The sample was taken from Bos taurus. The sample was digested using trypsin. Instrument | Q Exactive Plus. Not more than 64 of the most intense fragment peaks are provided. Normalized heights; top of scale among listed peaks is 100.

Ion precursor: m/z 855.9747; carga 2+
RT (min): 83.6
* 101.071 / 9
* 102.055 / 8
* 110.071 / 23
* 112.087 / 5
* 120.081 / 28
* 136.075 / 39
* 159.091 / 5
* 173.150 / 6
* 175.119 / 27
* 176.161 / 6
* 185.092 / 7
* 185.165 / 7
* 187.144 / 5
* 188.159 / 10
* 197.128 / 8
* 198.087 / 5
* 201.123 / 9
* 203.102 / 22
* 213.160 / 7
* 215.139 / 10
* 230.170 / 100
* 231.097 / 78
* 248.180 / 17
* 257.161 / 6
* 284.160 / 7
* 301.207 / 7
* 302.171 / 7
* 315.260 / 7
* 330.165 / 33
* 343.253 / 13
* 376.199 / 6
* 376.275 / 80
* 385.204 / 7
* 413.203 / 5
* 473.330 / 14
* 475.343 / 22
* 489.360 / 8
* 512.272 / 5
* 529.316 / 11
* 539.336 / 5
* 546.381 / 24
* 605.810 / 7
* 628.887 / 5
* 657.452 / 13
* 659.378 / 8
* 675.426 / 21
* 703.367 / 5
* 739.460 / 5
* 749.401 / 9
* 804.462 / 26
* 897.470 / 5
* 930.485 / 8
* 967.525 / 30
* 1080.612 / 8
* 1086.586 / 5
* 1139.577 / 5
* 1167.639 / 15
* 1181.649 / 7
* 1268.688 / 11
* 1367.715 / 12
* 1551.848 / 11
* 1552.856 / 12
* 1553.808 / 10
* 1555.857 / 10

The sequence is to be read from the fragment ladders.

A precursor at m/z 855.9747 with charge 2+ means a neutral mass of 1709.935 Da.

The y-ion series, read from the C-terminus, with a start of 19.018 (water plus a proton):
y1 376.275: +357.257 = K(+229.16)
y2 475.343: +99.068 = V
y3 546.381: +71.038 = A
y4 675.426: +129.045 = E
y5 804.462: +129.036 = E
y6 967.525: +163.063 = Y
y7 1080.612: +113.087 = L/I
y8 1167.639: +87.027 = S
y9 1268.688: +101.049 = T
Subtract the last y ion from the whole peptide (MH+): 442.25 = a stretch that the mass alone does not identify

From a start of one proton (1.007), the b ions read from the N-terminal end:
b2 231.097: +230.090 = a gap consistent with E + T, or M + V
b3 330.165: +99.068 = V

Given the precursor mass, the b ion at 330.165 and the y ion at 1268.688 break bonds that are 113.10 apart: L/I

These steps get as far as {230.090}VLTSLYEEAVK(+229.16), leaving the gaps open. Any L could be I.

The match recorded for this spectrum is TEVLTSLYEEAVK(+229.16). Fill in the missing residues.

TE accounts for the 230.090 gap (calc. 230.090).
The peptide's calculated mass is 1709.929 Da.

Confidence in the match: 99%
Annotated peaks: imm E at 102.06 | imm Y at 136.08 | VL-28 internal at 185.17 | LT-28 internal at 187.14 | LT-18 internal at 197.13 | SL internal at 201.12 | a2 at 203.10 | VL internal at 213.16 | LT internal at 215.14 | tag ion at 230.17 | b2 at 231.10 | a3 at 302.17 | b3 at 330.17 | y1 at 376.28 | y2 at 475.34 | y3 at 546.38 | y4 at 675.43 | y5 at 804.46 | y6 at 967.53 | y7 at 1080.61 | y8 at 1167.64 | y9 at 1268.69